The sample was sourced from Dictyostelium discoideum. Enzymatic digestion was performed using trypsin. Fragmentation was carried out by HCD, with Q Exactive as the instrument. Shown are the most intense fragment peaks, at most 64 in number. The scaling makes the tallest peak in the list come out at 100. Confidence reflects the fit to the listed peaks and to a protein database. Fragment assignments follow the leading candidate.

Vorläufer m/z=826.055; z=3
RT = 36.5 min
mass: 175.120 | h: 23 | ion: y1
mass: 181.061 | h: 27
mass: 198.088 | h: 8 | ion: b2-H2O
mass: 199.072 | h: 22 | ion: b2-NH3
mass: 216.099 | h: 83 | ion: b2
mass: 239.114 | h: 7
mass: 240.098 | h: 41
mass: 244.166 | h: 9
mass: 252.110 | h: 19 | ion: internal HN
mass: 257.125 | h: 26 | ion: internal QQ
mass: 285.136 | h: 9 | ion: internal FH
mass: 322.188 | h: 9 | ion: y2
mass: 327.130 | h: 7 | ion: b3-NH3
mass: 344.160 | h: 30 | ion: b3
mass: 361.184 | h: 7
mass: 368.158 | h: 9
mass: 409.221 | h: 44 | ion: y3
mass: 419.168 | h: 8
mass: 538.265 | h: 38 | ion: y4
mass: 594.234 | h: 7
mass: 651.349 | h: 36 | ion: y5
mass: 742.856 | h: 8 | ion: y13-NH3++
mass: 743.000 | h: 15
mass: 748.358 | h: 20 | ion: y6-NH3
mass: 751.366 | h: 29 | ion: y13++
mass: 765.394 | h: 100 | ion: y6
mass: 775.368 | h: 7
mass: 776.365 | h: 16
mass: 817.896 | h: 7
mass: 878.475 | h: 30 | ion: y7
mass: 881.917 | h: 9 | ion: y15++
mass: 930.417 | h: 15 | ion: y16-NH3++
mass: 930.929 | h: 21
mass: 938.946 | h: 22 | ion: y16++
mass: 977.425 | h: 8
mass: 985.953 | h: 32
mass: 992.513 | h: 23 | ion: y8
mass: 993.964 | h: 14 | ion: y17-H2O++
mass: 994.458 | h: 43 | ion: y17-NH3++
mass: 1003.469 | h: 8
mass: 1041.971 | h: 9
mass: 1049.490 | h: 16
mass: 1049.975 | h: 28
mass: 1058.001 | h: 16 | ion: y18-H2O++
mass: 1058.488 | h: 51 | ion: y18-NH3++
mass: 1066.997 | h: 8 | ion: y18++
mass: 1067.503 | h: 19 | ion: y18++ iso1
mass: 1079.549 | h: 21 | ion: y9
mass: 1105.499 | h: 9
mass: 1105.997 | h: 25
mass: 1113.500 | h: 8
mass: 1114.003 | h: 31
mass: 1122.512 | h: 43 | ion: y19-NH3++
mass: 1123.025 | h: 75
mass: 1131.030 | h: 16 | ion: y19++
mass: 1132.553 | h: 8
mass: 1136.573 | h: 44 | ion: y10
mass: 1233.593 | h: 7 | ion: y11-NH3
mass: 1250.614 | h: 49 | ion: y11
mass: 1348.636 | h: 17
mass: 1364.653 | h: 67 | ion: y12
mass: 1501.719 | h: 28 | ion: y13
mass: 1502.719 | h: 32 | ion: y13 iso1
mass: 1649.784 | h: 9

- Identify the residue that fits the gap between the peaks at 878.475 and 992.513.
  With a residue mass of 114.043, asparagine (N) matches the gap of 114.038.

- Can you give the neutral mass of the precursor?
  That works out to 2475.143 Da: (m/z − 1.00728) × 3.

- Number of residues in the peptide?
  A total of 21 residues.

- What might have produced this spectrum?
  1. SQQQQNNFHNNGSNINLESFR 99%